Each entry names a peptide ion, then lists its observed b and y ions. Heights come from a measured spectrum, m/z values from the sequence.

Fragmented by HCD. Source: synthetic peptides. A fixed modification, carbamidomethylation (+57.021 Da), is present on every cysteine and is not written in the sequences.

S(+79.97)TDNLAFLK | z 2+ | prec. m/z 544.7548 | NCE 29
147.113(56.0) "y1"; 260.197(39.0) "y2"; 407.265(47.0) "y3";
478.302(59.0) "y4"; 591.386(37.0) "y5"; 705.429(100.0) "y6";
820.456(84.0) "y7"; 921.504(27.0) "y8"

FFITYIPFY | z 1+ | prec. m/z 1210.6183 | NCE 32
182.081(2.0) "y1"; 295.144(100.0) "b2"; 329.150(26.0) "y2";
408.228(28.0) "b3"; 426.202(37.0) "y3"; 509.276(25.0) "b4";
539.286(7.0) "y4"; 672.339(12.0) "b5"

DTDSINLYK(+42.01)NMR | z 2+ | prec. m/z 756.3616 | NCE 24
175.119(5.0) "y1"; 217.082(8.0) "b2"; 306.159(4.0) "y2";
332.109(8.0) "b3"; 419.141(22.0) "b4"; 420.202(16.0) "y3";
490.753(2.0) "y7^2"; 532.225(5.0) "b5"; 547.295(2.0) "y8^2";
590.308(27.0) "y4"; 646.268(6.0) "b6"; 648.324(2.0) "y10^2";
753.371(62.0) "y5"; 759.352(14.0) "b7"; 866.455(27.0) "y6";
922.415(3.0) "b8"; 980.498(100.0) "y7"; 1092.521(2.0) "b9";
1093.582(16.0) "y8"; 1180.614(9.0) "y9"; 1295.641(6.0) "y10"

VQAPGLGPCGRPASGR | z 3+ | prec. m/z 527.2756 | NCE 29
228.134(24.0) "b2"; 299.171(11.0) "b3"; 479.238(2.0) "y9^2";
487.262(1.0) "y5"; 507.749(8.0) "y10^2"; 564.291(2.0) "y11^2";
592.801(8.0) "y12^2"; 641.328(100.0) "y13^2"; 676.846(73.0) "y14^2";
740.875(3.0) "y15^2"

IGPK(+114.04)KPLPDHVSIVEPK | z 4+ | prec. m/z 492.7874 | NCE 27
147.113(5.0) "y1"; 171.113(14.0) "b2"; 187.108(2.0) "y3^2";
244.166(55.0) "y2"; 319.703(3.0) "b5^2"; 368.229(2.0) "b6^2";
373.208(3.0) "y3"; 374.205(1.0) "y10^3"; 386.234(2.0) "y7^2";
399.896(5.0) "b10^3"; 424.771(5.0) "b7^2"; 432.919(5.0) "b11^3";
444.250(15.0) "y12^3"; 454.764(11.0) "y8^2"; 461.930(11.0) "b12^3";
472.277(10.0) "y4"; 499.624(3.0) "b13^3"; 510.303(12.0) "b4";
512.277(1.0) "y9^2"; 530.811(6.0) "b9^2"; 532.647(2.0) "b14^3";
560.803(53.0) "y10^2"; 567.661(2.0) "y14^3"; 575.661(6.0) "b15^3";
585.361(15.0) "y5"; 599.341(44.0) "b10^2"; 600.012(53.0) "y15^3";
617.346(8.0) "y11^2"; 619.019(100.0) "y16^3"; 638.398(8.0) "b5";
648.875(3.0) "b11^2"; 665.872(19.0) "y12^2"; 672.393(48.0) "y6";
692.391(12.0) "b12^2"; 735.451(8.0) "b6"; 748.933(12.0) "b13^2";
771.461(9.0) "y7"; 798.467(8.0) "b14^2"; 848.535(2.0) "b7";
862.988(1.0) "b15^2"; 908.520(4.0) "y8"; 1120.600(4.0) "y10"